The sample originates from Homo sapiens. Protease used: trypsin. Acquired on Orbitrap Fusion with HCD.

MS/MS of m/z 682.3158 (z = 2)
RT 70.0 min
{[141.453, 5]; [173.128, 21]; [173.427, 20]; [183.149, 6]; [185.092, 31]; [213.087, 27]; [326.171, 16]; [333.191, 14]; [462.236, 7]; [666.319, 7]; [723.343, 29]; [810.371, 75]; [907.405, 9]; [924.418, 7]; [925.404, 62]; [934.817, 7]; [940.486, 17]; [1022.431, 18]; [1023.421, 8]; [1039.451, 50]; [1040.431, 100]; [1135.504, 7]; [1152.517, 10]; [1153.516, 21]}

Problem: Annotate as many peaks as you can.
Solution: 333.191 [y3 +SAR], 462.236 [y4 +E], 666.319 [y6 +GF], 723.343 [y7 +G], 810.371 [y8 +S], 924.418 [y9 +N], 213.087 [b2 +DP], 326.171 [b3 +L], 907.405 [y9-NH3], 185.092 [a2]

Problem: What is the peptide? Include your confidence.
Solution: DPLNNSGGFESAR
Reliability: confident, 99%

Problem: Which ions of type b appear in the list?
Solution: b2 and b3.